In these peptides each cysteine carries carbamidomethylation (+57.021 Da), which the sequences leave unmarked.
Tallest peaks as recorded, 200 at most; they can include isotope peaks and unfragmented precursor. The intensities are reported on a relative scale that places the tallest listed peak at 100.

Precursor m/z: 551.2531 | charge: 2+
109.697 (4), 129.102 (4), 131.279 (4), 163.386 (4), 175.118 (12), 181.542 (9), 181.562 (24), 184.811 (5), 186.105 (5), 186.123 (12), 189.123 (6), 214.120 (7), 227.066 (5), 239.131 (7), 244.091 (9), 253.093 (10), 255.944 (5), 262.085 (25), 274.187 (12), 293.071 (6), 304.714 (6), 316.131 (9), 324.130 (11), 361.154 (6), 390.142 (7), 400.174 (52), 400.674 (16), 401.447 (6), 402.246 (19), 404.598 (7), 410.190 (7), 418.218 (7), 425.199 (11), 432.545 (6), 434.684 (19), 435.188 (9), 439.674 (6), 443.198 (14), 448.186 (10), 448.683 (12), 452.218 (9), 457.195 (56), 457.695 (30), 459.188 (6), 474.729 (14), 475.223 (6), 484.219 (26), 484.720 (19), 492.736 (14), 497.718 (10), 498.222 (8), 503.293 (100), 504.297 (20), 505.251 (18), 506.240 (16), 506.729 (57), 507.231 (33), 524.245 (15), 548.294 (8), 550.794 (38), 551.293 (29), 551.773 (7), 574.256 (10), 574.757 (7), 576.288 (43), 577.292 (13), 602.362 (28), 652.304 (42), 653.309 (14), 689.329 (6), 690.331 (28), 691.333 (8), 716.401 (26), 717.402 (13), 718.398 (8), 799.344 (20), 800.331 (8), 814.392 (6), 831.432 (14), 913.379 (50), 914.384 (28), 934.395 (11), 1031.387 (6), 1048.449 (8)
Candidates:
  DHASIQM[Oxidation]NVA (99%)
Precursor mass error: -0.4 ppm
Bond coverage: 7 of 9
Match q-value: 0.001
Precursor neutral mass: 1100.492 Da
Specificity: one end was not made by the enzyme
Interpreted peaks: 506.729 is b9++, 457.195 is b8++, 400.174 is b7++, 913.379 is b8+, 652.304 is b6+, 507.231 is b9++ isotope, 457.695 is b8++ isotope, 914.384 is b8+ isotope, 799.344 is b7+, 400.674 is b7++ isotope, 506.240 is b5-H2O+, 524.245 is b5+, 653.309 is b6+ isotope, 448.683 is b8-NH3++, 324.130 is b3+, 253.093 is b2+, 448.186 is b8-H2O++, 390.142 is internal-QM[Oxidation]N, 189.123 is y2+, 361.154 is internal-M[Oxidation]NV

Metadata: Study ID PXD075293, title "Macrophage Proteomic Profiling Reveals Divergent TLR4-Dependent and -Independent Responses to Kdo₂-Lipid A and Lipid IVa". The sample material stems from Mus musculus. Conditions of this sample: strain: immortalized bone-marrow-derived macrophages (iBMDM); material: cells; genotype: AOAH knockout; treatment: Pam3CSK4 priming then transfected Kdo2-lipid A (double stimulation); time: 6 h priming then 24 h transfection. Cleavage enzyme: trypsin. The peptide ions were fragmented by HCD; the mass spectrometer was LTQ Orbitrap Elite.